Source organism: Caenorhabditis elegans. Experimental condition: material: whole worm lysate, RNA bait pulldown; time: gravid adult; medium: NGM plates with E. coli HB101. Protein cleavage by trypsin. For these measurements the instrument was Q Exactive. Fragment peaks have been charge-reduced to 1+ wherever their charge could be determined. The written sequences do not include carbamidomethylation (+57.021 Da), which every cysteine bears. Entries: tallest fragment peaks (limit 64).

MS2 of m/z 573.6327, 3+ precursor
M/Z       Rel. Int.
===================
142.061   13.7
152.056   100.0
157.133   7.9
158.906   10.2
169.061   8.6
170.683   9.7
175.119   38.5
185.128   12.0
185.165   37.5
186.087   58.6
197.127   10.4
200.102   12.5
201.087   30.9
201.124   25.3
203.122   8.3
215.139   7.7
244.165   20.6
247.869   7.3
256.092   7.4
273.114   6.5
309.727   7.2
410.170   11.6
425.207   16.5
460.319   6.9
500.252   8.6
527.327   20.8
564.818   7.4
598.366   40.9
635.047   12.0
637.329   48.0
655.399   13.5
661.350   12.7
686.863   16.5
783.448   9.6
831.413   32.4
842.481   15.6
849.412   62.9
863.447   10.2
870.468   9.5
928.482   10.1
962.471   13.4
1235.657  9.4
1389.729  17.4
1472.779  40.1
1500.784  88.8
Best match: RSGLLAGQSPDFSEVR [good, 90%]
Chemical formula: C73H119N23O25
Calculated monoisotopic mass: 1717.8747 Da
Mass error: +0.9 ppm
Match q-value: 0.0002
Observed mass: 1717.876 Da
Order not shown by the fragments: R1-L5, G7-Q8, P10-D11, F12-V15
Interpreted peaks: 849.412 -> y7, 637.329 -> y5, 598.366 -> b6, 175.119 -> y1, 527.327 -> b5, 425.207 -> y7^2, 842.481 -> a9, 783.448 -> b8, 870.468 -> b9